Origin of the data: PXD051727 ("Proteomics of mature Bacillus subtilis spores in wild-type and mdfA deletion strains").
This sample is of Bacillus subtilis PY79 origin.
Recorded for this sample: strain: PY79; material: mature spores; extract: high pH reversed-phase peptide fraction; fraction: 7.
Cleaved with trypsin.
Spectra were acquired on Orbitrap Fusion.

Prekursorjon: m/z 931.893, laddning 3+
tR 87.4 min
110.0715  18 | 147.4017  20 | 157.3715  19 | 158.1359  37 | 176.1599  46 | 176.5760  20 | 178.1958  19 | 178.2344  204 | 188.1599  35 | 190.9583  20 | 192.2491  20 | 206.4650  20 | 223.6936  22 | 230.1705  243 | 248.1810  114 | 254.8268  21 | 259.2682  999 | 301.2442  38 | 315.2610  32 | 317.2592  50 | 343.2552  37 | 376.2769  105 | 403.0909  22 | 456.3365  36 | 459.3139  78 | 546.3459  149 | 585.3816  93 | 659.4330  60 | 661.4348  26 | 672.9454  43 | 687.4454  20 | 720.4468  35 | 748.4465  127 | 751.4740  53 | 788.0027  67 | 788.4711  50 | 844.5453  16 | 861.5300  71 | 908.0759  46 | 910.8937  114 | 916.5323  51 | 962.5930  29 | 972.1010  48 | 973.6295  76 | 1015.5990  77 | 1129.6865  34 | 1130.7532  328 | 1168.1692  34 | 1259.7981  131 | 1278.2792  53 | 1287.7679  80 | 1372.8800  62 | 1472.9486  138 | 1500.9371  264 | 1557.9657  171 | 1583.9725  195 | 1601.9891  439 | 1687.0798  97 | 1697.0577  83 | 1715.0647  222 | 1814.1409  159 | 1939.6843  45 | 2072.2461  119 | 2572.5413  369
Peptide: [TMT6plex]-AK[TMT6plex]K[TMT6plex]DELQTIVQELSM[Oxidation]K[TMT6plex] (98%)
Modified residues: a TMT 6/10/11-plex tag on the N-terminus, a TMT 6/10/11-plex tag on K2, a TMT 6/10/11-plex tag on K3, oxidation on M15 and a TMT 6/10/11-plex tag on K16; Formula: C112[13C]16H221N25[15N]4O36S; Bond coverage: 8 of 15; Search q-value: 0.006; Organism: Bacillus subtilis; Order taken from the database: A1-D4, Q11-M15
Labelled peaks: 376.2769: y1, 1130.7532: b4, 1259.7981: b5, 1372.8800: b6, 1500.9371: b7, 1601.9891: b8, 1715.0647: b9, 1814.1409: b10, 459.3139: y2-CH4SO, 546.3459: y3-CH4SO, 659.4330: y4-CH4SO, 788.4711: y5-CH4SO, 916.5323: y6-CH4SO, 1015.5990: y7-CH4SO, 1583.9725: b8-H2O, 1697.0577: b9-H2O, 962.5930: b11-H2O 2+, 1472.9486: a7, 1687.0798: a9, 230.1705: cleaved tag